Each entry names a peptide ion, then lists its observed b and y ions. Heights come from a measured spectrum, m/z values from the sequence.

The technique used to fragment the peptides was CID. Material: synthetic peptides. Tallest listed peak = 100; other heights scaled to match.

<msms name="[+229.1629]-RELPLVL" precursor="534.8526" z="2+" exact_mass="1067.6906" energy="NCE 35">
<m_z>231.170 344.254 363.229 386.271 419.771 441.307 469.305 515.314 554.391 628.398 838.535 937.603</m_z>
<i>4 2 12 4 62 4 100 7 4 8 27 5</i>
<assignment>"y2" "y3" "b4++" "b1" "b5++" "y4" "b6++" "b2" "y5" "b3" "b5" "b6"</assignment>
</msms>

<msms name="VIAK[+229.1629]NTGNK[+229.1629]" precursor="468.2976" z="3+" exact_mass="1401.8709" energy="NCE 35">
<m_z>213.160 245.663 274.174 284.197 321.231 324.698 376.276 378.252 381.719 428.776 457.287 490.319 514.309 547.340 560.348 595.867 641.455 648.388 652.409 755.498 762.431</m_z>
<i>15 2 1 6 17 4 17 9 7 64 100 16 3 82 26 67 10 13 1 2 12</i>
<assignment>"b2" "y2++" "y3++" "b3" "b4++" "y4++" "y1" "b5++" "y5++" "b6++" "b7++" "y2" "b8++" "y3" "y6++" "y7++" "b4" "y4" "y8++" "b5" "y5"</assignment>
</msms>

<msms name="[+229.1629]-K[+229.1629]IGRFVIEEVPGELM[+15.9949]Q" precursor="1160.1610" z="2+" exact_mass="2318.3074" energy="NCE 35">
<m_z>587.428 690.313 700.512 701.453 757.534 765.974 789.381 815.508 864.035 892.545 957.067 1013.609 1087.126 1272.856 1401.898 1530.941 1630.009 1913.126</m_z>
<i>9 43 4 13 4 35 4 26 9 4 43 57 22 13 17 39 100 4</i>
<assignment>"b1" "y6" "b2" "b8++" "b3" "b9++" "y7" "b10++" "b11++" "b12++" "b13++" "b14++" "b15++" "b7" "b8" "b9" "b10" "b13"</assignment>
</msms>

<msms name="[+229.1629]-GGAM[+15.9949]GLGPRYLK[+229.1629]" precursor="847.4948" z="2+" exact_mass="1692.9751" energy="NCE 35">
<m_z>287.192 344.213 376.276 415.250 481.803 489.360 521.787 562.286 566.856 603.319 619.307 640.373 652.423 659.861 675.892 704.403 732.391 789.413 808.524 886.465 905.577 962.598 1042.567 1075.682 1132.704 1205.630 1279.739 1318.714 1350.776 1407.798</m_z>
<i>12 4 82 29 4 31 6 12 39 14 14 24 67 65 4 49 59 31 12 2 43 100 35 10 37 29 12 61 14 8</i>
<assignment>"b1" "b2" "y1" "b3" "y6++" "y2" "b9++" "b4" "y8++" "b10++" "b5" "y9++" "y3" "b11++" "y10++" "y11++" "b6" "b7" "y4" "b8" "y5" "y6" "b9" "y7" "y8" "b10" "y9" "b11" "y10" "y11"</assignment>
</msms>

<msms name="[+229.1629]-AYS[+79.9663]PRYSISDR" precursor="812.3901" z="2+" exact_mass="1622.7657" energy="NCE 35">
<m_z>290.146 301.207 377.178 464.271 490.262 497.259 524.247 577.294 624.305 631.269 662.290 667.821 725.334 728.322 740.357 884.423 896.458 993.511 1047.486 1134.518 1160.510 1247.602 1323.573 1334.634 1449.661</m_z>
<i>5 16 10 15 9 7 5 16 14 7 5 11 19 9 40 13 1 54 11 2 11 5 7 7 100</i>
<assignment>"y2" "b1" "y3" "b2" "y4" "y8++" "b6++" "y5" "b8++" "b3" "y10++" "b9++" "b10++" "b4" "y6" "b5" "y7" "y8" "b6" "b7" "y9" "b8" "y10" "b9" "b10"</assignment>
</msms>

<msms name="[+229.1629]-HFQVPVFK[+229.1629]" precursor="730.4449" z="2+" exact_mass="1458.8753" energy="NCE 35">
<m_z>367.229 376.276 514.298 523.344 622.413 642.356 719.465 741.424 818.534 838.477 937.546 946.592 1084.614 1093.661</m_z>
<i>19 19 15 15 3 55 100 43 20 1 6 13 9 30</i>
<assignment>"b1" "y1" "b2" "y2" "y3" "b3" "y4" "b4" "y5" "b5" "b6" "y6" "b7" "y7"</assignment>
</msms>

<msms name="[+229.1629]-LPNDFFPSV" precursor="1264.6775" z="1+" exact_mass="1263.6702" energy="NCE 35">
<m_z>554.350 669.377 816.445 922.430 963.514 1060.567 1147.599</m_z>
<i>2 60 37 22 100 5 12</i>
<assignment>"b3" "b4" "b5" "y8" "b6" "b7" "b8"</assignment>
</msms>

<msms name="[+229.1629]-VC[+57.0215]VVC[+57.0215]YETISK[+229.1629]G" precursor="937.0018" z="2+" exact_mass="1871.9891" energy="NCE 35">
<m_z>329.239 433.297 489.269 513.787 520.329 588.338 593.802 633.413 643.337 687.406 692.871 734.461 772.886 847.437 863.504 899.486 1010.500 1026.567 1139.543 1186.598 1240.590 1285.666 1353.674 1384.734 1440.706 1544.765</m_z>
<i>25 20 53 5 57 62 4 27 8 59 7 67 10 46 60 100 21 42 54 96 31 70 18 21 12 52</i>
<assignment>"b1" "y2" "b2" "y7++" "y3" "b3" "y8++" "y4" "y9++" "b4" "y10++" "y5" "y11++" "b5" "y6" "b11++" "b6" "y7" "b7" "y8" "b8" "y9" "b9" "y10" "b10" "y11"</assignment>
</msms>

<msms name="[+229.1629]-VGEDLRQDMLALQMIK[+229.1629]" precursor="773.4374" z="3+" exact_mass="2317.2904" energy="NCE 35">
<m_z>329.239 376.276 386.260 450.261 489.360 514.290 515.303 523.336 571.804 620.400 630.330 637.324 693.866 729.385 743.414 748.459 785.927 788.449 844.991 849.956 861.543 902.505 915.476 932.580 972.018 995.537 1045.664 1176.705</m_z>
<i>2 10 1 2 7 2 4 1 13 9 53 4 5 14 2 8 6 1 100 19 5 4 10 4 6 6 5 9</i>
<assignment>"b1" "y1" "b2" "b6++" "y2" "b7++" "b3" "y7++" "b8++" "y3" "b4" "b9++" "b10++" "b11++" "b5" "y4" "b12++" "y11++" "y12++" "b13++" "y5" "y13++" "b14++" "y6" "b15++" "y15++" "y7" "y8"</assignment>
</msms>

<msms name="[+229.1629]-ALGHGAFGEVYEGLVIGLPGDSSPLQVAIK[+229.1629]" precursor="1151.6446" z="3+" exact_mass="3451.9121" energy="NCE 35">
<m_z>376.276 414.291 442.253 471.313 489.360 499.334 535.285 560.397 584.819 586.366 608.372 643.880 659.465 665.393 666.351 672.390 720.917 730.872 736.430 759.383 777.459 787.524 805.969 815.925 862.511 865.459 883.499 900.608 912.046 922.001 940.520 950.512 968.588 997.661 1007.054 1055.580 1061.620 1069.563 1084.091 1084.693 1168.631 1171.725 1185.121 1192.686 1228.637 1257.207 1277.163 1285.718 1286.752 1331.695 1333.705 1343.773 1359.252 1394.770 1397.734 1423.281 1440.826 1447.269 1460.737 1482.787 1491.811 1517.759 1520.321 1539.329 1553.910 1576.863 1610.932 1630.843 1724.016 1729.911 1842.995 1900.017</m_z>
<i>8 2 1 1 5 1 5 6 13 2 4 2 5 3 7 2 35 11 5 61 5 5 5 76 5 75 8 4 2 26 3 100 6 22 38 11 12 10 5 11 8 11 4 2 7 4 4 3 6 5 5 4 3 2 5 3 88 3 5 6 2 2 2 7 4 1 16 2 4 5 4 1</i>
<assignment>"y1" "b2" "b7++" "b3" "y2" "y7++" "b9++" "y3" "b10++" "y9++" "b4" "y10++" "y4" "b5" "b11++" "y11++" "y12++" "b12++" "b6" "b13++" "y13++" "y5" "y14++" "b14++" "y15++" "b15++" "b7" "y6" "y16++" "b16++" "b8" "b17++" "y17++" "y7" "b18++" "b19++" "y19++" "b9" "b20++" "y8" "b10" "y9" "b22++" "y21++" "b23++" "y22++" "b24++" "y23++" "y10" "b11" "b25++" "y11" "y24++" "y25++" "b26++" "y26++" "y12" "b27++" "b12" "b28++" "y27++" "b13" "y28++" "b29++" "y13" "y29++" "y14" "b14" "y15" "b15" "b16" "b17"</assignment>
</msms>

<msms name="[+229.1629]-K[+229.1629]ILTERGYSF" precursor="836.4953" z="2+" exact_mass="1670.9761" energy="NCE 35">
<m_z>379.677 416.182 430.201 473.203 522.347 543.285 587.428 600.397 629.304 700.512 710.440 753.956 758.347 813.596 859.394 914.644 972.479 1043.687 1085.563 1199.788 1256.809 1419.872</m_z>
<i>1 2 3 3 18 3 53 73 77 22 52 100 51 49 19 14 29 53 46 3 1 2</i>
<assignment>"y6++" "y3" "y7++" "y4" "b5++" "y9++" "b1" "b6++" "y5" "b2" "b8++" "b9++" "y6" "b3" "y7" "b4" "y8" "b5" "y9" "b6" "b7" "b8"</assignment>
</msms>